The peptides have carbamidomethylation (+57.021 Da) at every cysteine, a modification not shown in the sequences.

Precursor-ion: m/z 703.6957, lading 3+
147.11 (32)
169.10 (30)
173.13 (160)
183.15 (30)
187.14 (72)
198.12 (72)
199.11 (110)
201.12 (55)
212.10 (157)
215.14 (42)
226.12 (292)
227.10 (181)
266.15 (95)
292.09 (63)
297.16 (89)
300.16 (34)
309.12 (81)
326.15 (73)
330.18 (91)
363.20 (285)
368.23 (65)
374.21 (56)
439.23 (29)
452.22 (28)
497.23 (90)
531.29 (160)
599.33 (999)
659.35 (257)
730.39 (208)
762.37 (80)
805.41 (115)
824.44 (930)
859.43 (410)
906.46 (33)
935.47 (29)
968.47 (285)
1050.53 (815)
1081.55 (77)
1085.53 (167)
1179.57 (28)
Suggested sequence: SLPPPAPAQAEPEPQPQAAGR - 0.90
PTMs: none; Elemental formula: C92H145N27O30; Calculated mass: 2108.0651 Da; Share of listed intensity explained: 66%; Backbone bonds with an ion: 7 of 20; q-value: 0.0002; Observed mass: 2108.065 Da
Explained peaks: 169.10 is internal PA, 173.13 is a2, 198.12 is internal PQ-CO, 199.11 is internal EP-CO, 201.12 is b2, 226.12 is internal PQ, 227.10 is internal EP, 266.15 is internal PPA, 297.16 is internal PAQ, 300.16 is y6^2, 363.20 is internal PPPA, 374.21 is y4, 452.22 is internal PEPQ, 497.23 is internal PAQAE, 531.29 is internal PPPAPA, 599.33 is y6, 824.44 is y8, 906.46 is y18^2, 935.47 is y9-H2O, 1050.53 is y10, 1179.57 is y11

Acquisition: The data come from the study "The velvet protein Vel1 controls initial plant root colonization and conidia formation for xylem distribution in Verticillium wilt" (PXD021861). Sampled organism(s): Verticillium dahliae JR2. Mycelium grown 72 h in potato dextrose medium; lysate GFP-Trap pull-down, glycine elution, chloroform-methanol precipitation, RapiGest, trypsin digestion, StageTip cleanup; nanoLC on PepMap C18 50 cm column, Q Exactive HF, HCD, label-free quantification. Digestion was done with trypsin. The instrument was Q Exactive HF. Peaks come from MaxQuant's processed lists, in which most multiply charged fragments are given as 1+.